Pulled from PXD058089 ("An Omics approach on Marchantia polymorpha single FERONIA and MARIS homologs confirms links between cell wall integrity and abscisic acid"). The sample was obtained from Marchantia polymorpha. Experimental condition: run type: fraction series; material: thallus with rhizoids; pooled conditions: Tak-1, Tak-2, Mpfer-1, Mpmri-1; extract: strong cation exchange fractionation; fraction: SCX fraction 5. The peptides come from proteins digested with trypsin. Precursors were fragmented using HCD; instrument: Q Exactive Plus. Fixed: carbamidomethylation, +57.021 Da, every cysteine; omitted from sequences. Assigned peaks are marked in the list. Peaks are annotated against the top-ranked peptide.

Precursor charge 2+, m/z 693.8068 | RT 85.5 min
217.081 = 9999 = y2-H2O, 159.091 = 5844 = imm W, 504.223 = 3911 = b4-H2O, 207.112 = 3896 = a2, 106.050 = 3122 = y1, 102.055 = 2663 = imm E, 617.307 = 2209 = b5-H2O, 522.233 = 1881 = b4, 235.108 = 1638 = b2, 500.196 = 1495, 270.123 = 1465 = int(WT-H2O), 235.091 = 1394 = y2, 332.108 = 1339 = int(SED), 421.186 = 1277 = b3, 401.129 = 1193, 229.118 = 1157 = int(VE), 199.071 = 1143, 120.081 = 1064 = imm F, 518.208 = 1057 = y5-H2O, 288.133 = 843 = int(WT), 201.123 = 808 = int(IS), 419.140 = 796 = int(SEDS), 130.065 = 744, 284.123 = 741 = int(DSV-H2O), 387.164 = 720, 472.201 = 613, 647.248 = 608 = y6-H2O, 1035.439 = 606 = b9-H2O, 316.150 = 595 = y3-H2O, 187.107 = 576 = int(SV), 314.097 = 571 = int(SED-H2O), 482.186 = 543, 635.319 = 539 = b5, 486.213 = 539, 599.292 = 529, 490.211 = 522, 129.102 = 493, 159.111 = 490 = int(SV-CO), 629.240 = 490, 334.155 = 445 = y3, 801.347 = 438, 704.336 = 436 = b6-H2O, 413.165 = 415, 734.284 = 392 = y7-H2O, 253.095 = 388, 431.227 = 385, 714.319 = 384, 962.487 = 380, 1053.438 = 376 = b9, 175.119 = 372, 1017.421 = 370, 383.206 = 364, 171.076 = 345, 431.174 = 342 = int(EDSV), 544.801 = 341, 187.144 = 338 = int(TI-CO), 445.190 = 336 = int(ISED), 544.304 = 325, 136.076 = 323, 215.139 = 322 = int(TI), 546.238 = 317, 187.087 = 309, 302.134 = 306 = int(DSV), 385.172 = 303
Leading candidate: SFWTISEDSVES [95%]
PTMs: none | Elemental formula: C61H87N13O24 | Calculated mass: 1385.5987 Da | Error: +0.3 ppm | Explained intensity: 79% | Cleavages seen: 7 of 11 | Taxon: Marchantia polymorpha | Measured neutral mass: 1385.599 Da